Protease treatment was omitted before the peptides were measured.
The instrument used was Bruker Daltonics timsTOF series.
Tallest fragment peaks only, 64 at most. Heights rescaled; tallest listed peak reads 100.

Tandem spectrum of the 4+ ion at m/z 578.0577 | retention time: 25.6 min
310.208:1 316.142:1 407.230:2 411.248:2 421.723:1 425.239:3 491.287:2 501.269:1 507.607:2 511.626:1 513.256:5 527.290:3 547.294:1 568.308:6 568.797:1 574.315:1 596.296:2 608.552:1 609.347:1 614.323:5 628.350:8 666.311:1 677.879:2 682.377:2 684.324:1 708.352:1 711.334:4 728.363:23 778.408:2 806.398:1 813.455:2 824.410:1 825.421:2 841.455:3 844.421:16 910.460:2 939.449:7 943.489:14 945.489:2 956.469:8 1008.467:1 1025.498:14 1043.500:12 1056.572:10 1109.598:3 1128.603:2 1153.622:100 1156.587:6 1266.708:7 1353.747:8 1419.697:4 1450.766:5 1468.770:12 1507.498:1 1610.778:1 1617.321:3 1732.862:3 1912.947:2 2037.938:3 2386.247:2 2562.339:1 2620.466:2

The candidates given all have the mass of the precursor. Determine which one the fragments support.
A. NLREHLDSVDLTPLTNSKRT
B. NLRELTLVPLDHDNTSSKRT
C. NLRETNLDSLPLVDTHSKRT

C

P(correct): 99%
Identified fragments: y10 (1153.622); b6 (728.363); y7 (844.421); y8 (943.489); b9-18 (1025.498); b9 (1043.500); y13 (1468.770); y9 (1056.572); b8 (956.469); y12 (1353.747); y5 (628.350); y11 (1266.708); b8-17 (939.449); y10-18^2+ (568.308); b10 (1156.587); b5 (614.323); b9-18^2+ (513.256); y13-18 (1450.766); b6-17 (711.334); int(PLVD) (425.239); b7 (841.455); a7 (813.455); y4 (491.287); a10 (1128.603); int(PLV) (310.208); y10-17^2+ (568.797); b7-17 (824.410)